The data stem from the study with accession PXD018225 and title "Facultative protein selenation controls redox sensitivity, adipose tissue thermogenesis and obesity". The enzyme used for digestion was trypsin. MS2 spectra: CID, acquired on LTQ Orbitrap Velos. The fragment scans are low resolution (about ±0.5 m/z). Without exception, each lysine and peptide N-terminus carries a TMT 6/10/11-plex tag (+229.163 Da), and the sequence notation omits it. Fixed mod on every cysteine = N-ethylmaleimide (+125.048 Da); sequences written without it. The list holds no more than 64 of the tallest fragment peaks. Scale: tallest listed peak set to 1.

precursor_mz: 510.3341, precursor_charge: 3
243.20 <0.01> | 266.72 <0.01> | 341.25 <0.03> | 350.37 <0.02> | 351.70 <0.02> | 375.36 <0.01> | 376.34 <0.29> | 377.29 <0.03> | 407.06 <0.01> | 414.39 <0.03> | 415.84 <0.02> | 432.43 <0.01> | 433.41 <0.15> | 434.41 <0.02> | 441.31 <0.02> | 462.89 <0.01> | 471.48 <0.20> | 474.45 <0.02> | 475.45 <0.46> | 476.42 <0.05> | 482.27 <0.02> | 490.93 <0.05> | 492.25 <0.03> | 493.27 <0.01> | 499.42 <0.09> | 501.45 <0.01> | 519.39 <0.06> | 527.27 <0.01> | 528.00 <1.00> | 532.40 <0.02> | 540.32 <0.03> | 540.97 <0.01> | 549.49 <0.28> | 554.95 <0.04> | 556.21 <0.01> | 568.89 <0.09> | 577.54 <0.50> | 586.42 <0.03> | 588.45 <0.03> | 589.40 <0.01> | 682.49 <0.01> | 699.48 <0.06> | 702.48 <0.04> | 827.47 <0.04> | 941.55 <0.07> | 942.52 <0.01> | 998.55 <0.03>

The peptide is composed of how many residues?
10 residues long.

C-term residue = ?
K (lysine).

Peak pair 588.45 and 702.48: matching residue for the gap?
The distance between the peaks is 114.03, which fits the residue mass of asparagine (N), 114.04.

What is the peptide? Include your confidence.
LGVSIQNLVK
Match confidence: 99%

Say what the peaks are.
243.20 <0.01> unassigned | 266.72 <0.01> unassigned | 341.25 <0.03> b5-H2O++ | 350.37 <0.02> b5++ | 351.70 <0.02> unassigned | 375.36 <0.01> unassigned | 376.34 <0.29> y1 | 377.29 <0.03> y1 13C | 407.06 <0.01> unassigned | 414.39 <0.03> b6++ | 415.84 <0.02> unassigned | 432.43 <0.01> unassigned | 433.41 <0.15> unassigned | 434.41 <0.02> unassigned | 441.31 <0.02> unassigned | 462.89 <0.01> unassigned | 471.48 <0.20> b7++ | 474.45 <0.02> unassigned | 475.45 <0.46> y2 | 476.42 <0.05> y2 13C | 482.27 <0.02> unassigned | 490.93 <0.05> unassigned | 492.25 <0.03> unassigned | 493.27 <0.01> unassigned | 499.42 <0.09> b3 | 501.45 <0.01> unassigned | 519.39 <0.06> unassigned | 527.27 <0.01> unassigned | 528.00 <1.00> b8++ | 532.40 <0.02> unassigned | 540.32 <0.03> unassigned | 540.97 <0.01> unassigned | 549.49 <0.28> unassigned | 554.95 <0.04> unassigned | 556.21 <0.01> unassigned | 568.89 <0.09> unassigned | 577.54 <0.50> b9++ | 586.42 <0.03> b4 | 588.45 <0.03> y3 | 589.40 <0.01> y3 13C | 682.49 <0.01> unassigned | 699.48 <0.06> b5 | 702.48 <0.04> y4 | 827.47 <0.04> b6 | 941.55 <0.07> b7 | 942.52 <0.01> b7 13C | 998.55 <0.03> unassigned